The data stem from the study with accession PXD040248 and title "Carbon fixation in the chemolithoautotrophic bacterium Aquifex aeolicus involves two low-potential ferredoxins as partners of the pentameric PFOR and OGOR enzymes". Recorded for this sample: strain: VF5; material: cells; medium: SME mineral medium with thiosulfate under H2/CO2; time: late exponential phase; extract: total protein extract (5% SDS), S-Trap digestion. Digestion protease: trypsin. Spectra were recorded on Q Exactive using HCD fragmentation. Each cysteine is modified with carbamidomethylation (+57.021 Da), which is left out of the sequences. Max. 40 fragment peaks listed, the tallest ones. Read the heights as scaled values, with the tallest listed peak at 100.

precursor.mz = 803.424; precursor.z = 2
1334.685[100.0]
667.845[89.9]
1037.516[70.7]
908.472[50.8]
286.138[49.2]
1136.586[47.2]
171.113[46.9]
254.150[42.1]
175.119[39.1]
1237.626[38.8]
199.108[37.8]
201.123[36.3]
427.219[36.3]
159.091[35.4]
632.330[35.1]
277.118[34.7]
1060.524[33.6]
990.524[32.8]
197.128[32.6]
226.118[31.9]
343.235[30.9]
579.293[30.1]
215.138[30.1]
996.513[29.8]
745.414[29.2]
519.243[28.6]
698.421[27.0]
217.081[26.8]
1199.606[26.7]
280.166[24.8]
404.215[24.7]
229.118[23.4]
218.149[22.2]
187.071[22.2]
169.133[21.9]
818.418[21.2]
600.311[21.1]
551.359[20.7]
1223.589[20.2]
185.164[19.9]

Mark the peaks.
ion	m/z
internal-PT-CO	171.113
internal-DA	187.071
internal-PT	199.108
y2-NH3+	201.123
y2+	218.149
internal-VE	229.118
b3-H2O+	254.150
y4+	404.215
internal-PTVE	427.219
y5+	519.243
y6+	632.330
y12++	667.845
y7+	745.414
y8+	908.472
y9+	1037.516
y10+	1136.586
y11+	1237.626
y12+	1334.685

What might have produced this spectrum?
ASLPTVEYLLDAN(deam)AK (prob. 95%)

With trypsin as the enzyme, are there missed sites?
No, none.

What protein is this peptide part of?
Phosphoglycerate kinase (pgk, O66519), residues 41 to 55.

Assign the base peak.
The ion y12+ gives the peak at m/z 1334.685; it corresponds to the last 12 residues (PTVEYLLDANAK), charge 1+.